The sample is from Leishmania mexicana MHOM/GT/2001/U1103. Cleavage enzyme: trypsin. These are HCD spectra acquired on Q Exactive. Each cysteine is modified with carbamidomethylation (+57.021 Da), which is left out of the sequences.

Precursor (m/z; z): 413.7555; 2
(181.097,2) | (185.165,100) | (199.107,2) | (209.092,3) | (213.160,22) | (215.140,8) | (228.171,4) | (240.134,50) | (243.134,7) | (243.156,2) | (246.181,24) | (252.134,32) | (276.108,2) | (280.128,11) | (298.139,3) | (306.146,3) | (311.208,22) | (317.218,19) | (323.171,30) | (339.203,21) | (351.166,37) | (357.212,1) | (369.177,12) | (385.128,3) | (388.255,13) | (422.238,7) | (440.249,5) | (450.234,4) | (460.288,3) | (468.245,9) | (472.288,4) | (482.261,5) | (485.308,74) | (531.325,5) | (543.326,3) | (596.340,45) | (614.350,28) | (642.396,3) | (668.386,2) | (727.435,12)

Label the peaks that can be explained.
a2 (185.17), b2 (213.16), int(IE-CO) (215.14), y2-H2O (228.17), int(PAA) (240.13), int(IE) (243.13), y5++ (243.16), y2 (246.18), int(EPA-H2O) (280.13), int(EPA) (298.14), y3 (317.22), int(PAAV) (339.20), int(EPAA) (369.18), y4 (388.26), y5 (485.31), y6-H2O (596.34), y6 (614.35), y7 (727.44)

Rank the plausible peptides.
VIEPAAVK
Confidence in the match: near certain
Next best: none